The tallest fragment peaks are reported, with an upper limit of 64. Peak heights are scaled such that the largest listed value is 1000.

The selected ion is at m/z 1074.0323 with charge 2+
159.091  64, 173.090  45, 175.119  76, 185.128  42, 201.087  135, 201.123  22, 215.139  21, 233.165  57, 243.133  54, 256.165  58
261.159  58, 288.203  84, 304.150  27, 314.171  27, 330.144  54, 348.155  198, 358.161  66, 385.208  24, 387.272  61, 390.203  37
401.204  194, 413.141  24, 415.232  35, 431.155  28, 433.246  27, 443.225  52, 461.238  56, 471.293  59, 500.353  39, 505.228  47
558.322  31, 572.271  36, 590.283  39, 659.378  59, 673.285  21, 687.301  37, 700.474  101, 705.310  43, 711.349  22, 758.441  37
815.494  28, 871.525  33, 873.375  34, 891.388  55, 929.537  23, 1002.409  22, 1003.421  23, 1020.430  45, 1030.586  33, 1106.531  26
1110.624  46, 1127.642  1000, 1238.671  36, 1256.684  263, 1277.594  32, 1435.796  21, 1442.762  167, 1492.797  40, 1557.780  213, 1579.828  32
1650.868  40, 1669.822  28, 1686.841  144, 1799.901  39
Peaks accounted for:
y1	175.119
y2	288.203
y3	387.272
y4	500.353
y6	700.474
y7	815.494
y8	929.537
y9	1030.586
y10	1127.642
y11	1256.684
y12	1442.762
y13	1557.780
y14	1686.841
y15	1799.901
b2	201.087
b3	348.155
b4	461.238
b5	590.283
b6	705.310
b7	891.388
b8	1020.430
y10-17	1110.624
y11-18	1238.671
y14-17	1669.822
b3-18	330.144
b4-18	443.225
b5-18	572.271
b6-18	687.301
b7-18	873.375
b8-18	1002.409
a2	173.090
a4	433.246
internal SL	201.123
internal LE-28	215.139
internal FL-28	233.165
internal LE	243.133
internal FL	261.159
internal LED	358.161
internal FLE	390.203
internal EDW	431.155
internal FLED	505.228
imm. W	159.091
Possible peptides:
#1 EAFLEDWEPTNDSLLVIR (very high)
Modifications: none
Formula: C97H147N23O32
Calculated monoisotopic mass: 2146.0582 Da
Precursor mass error: -3.8 ppm
Backbone bonds with an ion: 15 of 17
Neutral mass: 2146.050 Da
Residues the ladder does not order: E1-A2, S13-L14

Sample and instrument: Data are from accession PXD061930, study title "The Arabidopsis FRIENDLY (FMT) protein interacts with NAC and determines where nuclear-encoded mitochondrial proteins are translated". Material from Arabidopsis thaliana was analysed. Recorded for this sample: material: seedlings; time: 8 days growth, 6 h biotin labelling; medium: liquid medium; extract: streptavidin-purified biotinylated proteins, on-bead trypsin digest. The digesting enzyme was trypsin. Instrument = Q Exactive Plus.